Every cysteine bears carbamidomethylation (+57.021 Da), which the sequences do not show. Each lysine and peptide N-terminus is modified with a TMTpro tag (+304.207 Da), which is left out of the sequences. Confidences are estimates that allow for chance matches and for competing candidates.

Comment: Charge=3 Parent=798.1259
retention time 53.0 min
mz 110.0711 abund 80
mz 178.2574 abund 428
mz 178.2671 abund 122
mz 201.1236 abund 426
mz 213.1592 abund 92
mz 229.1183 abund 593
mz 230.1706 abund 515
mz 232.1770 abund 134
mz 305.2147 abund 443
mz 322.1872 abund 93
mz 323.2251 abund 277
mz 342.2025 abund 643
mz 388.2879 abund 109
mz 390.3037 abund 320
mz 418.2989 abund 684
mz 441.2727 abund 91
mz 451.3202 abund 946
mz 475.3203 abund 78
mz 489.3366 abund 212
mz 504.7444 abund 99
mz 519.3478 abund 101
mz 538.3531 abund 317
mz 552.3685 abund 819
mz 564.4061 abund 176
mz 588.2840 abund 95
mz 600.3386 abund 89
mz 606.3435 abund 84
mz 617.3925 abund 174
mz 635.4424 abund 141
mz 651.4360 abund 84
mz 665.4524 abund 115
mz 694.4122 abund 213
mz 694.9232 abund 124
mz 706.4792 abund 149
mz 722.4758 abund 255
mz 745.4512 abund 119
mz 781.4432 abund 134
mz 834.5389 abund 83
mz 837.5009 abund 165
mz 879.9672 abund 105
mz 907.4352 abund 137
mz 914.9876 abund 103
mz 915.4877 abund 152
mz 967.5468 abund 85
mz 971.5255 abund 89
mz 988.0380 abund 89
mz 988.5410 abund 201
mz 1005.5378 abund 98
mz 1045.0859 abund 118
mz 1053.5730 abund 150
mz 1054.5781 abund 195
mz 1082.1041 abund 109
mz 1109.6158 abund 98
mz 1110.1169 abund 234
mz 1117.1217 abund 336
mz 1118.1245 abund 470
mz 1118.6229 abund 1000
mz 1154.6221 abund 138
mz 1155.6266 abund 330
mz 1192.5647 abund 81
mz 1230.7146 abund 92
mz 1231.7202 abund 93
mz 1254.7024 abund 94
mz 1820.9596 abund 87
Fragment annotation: 305.2147 whole tag, 390.3037 a1, 418.2989 b1, 451.3202 y1, 489.3366 b2, 564.4061 y2, 617.3925 b3, 635.4424 y3, 706.4792 y4, 745.4512 b4, 834.5389 y5, 914.9876 b14^2, 915.4877 b14^2 M+1, 971.5255 b15^2, 988.0380 y15^2, 988.5410 y15^2 M+1, 1005.5378 b6
Call: LAQQMENRPSVQAALK
Assignment confidence: 99%
Modified residues: only the fixed ones | Intensity explained: 29% | Taxon: Mus musculus | Order not shown by the fragments: M5-E6, N7-V11

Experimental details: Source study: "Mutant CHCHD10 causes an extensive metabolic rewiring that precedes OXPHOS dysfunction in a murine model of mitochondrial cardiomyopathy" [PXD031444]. The sample material stems from Mus musculus. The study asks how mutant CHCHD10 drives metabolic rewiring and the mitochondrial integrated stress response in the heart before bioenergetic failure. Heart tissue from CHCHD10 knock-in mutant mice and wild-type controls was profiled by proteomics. Sample details: material: heart. Proteins were digested with trypsin. Instrument: Orbitrap Fusion Lumos, HCD.